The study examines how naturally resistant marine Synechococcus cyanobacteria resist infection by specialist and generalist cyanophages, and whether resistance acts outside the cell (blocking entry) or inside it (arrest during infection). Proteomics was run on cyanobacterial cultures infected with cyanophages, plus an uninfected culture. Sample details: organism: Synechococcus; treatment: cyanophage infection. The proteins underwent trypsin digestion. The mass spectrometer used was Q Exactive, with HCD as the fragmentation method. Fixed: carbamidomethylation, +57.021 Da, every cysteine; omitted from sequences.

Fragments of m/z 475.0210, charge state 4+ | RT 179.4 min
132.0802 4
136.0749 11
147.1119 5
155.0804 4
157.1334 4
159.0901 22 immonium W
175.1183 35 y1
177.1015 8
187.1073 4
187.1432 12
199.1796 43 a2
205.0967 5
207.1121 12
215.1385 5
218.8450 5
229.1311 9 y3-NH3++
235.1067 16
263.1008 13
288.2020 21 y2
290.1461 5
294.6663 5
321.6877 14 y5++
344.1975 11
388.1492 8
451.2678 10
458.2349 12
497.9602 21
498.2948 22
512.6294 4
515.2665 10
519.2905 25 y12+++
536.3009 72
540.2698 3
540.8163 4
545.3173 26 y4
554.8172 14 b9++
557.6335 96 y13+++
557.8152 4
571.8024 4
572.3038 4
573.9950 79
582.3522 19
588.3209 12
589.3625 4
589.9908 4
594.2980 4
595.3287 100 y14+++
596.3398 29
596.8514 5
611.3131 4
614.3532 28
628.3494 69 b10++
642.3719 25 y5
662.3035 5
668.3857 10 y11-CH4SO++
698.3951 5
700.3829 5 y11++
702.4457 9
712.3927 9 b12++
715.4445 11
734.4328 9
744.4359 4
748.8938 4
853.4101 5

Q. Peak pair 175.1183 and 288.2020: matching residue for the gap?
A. For a gap of 113.0837, the match is leucine or isoleucine (L/I), with residue mass 113.0841.

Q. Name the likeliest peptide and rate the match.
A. LIDRPM(+15.99)RPLFPAWLR
Reliability: 0.99

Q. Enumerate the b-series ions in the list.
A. b9, b10 and b12.

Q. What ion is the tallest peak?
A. Identity of m/z 595.3287: y14+++ - the last 14 residues (IDRPMRPLFPAWLR), charge 3+.

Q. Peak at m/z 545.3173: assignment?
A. m/z 545.3173, ion y4, the last 4 residues (AWLR), charge 1+.